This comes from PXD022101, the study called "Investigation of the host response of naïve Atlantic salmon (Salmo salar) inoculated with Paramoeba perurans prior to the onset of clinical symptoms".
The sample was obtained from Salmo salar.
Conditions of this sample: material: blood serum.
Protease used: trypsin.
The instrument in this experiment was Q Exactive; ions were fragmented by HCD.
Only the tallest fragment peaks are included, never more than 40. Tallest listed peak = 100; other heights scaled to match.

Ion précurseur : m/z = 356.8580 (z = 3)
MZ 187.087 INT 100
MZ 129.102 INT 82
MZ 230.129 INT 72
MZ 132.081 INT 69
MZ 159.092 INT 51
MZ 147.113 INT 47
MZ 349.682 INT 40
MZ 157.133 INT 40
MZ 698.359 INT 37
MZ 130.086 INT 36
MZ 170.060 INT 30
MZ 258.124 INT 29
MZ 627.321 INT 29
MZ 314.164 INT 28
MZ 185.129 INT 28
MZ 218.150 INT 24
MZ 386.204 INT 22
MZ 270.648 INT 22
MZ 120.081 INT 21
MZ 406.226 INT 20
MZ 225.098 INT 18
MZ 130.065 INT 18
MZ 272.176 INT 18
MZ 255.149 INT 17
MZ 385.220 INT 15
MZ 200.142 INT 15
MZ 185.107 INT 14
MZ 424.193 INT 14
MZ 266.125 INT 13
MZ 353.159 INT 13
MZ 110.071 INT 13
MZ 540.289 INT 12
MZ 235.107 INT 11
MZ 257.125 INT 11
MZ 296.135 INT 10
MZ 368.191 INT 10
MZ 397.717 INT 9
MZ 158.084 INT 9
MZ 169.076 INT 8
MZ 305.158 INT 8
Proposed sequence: AWLASHQQK
Match probability: 99%
Alternatives: none close
Mods: none
Molecular formula: C48H73N15O13
Calculated monoisotopic mass: 1067.5512 Da
Backbone bonds with an ion: 5 of 8
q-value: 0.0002
Source protein: Alpha-2-macroglobulin (LOC106580937, A0ABM3DLD8)
Residues: 1093-1101
Species: Salmo salar
Measured neutral mass: 1067.552 Da
Order not shown by the fragments: A1-W2, H6-Q8
Ions assigned: immonium H (110.071), y1-H2O (129.102), y1-NH3 (130.086), y1 (147.113), int LA-CO (157.133), immonium W (159.092), int LA (185.129), int SH (225.098), a2 (230.129), int QQ (257.125), b2 (258.124), int HQ (266.125), y4 2+ (270.648), int ASH (296.135), y5-H2O 2+ (305.158), y5 2+ (314.164), y6 2+ (349.682), int SHQ (353.159), y3-H2O (385.220), y3-NH3 (386.204), y7 2+ (406.226), int ASHQ (424.193), y4 (540.289), y5 (627.321), y6 (698.359)